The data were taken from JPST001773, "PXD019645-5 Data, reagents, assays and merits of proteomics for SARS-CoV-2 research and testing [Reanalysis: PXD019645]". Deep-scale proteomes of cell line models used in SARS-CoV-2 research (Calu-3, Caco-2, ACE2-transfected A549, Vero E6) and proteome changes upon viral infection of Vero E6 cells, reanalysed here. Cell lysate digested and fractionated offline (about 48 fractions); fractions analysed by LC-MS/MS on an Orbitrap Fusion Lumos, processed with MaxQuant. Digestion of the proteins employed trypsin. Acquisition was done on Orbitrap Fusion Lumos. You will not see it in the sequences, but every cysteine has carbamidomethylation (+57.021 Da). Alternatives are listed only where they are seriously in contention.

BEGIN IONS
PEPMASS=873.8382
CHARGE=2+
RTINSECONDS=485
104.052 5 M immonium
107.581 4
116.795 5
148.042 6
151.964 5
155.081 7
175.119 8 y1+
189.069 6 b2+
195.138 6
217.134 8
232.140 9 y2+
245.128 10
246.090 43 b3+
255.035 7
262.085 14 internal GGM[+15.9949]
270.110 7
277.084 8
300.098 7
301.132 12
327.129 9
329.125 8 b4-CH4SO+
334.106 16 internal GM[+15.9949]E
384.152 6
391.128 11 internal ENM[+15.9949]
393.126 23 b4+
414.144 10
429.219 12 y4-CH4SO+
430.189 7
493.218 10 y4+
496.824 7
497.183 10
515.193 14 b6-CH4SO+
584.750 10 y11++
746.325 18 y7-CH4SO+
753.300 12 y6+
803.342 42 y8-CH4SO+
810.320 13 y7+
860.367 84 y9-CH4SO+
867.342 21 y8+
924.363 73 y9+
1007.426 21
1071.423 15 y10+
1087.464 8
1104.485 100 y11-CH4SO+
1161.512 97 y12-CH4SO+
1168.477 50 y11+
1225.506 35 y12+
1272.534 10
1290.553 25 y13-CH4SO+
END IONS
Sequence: MGGM[+15.9949]EGPFGGGMENM[+15.9949]GR (60%); M[+15.9949]GGMEGPFGGGMENM[+15.9949]GR (35%)
Neutral mass: 1745.662 Da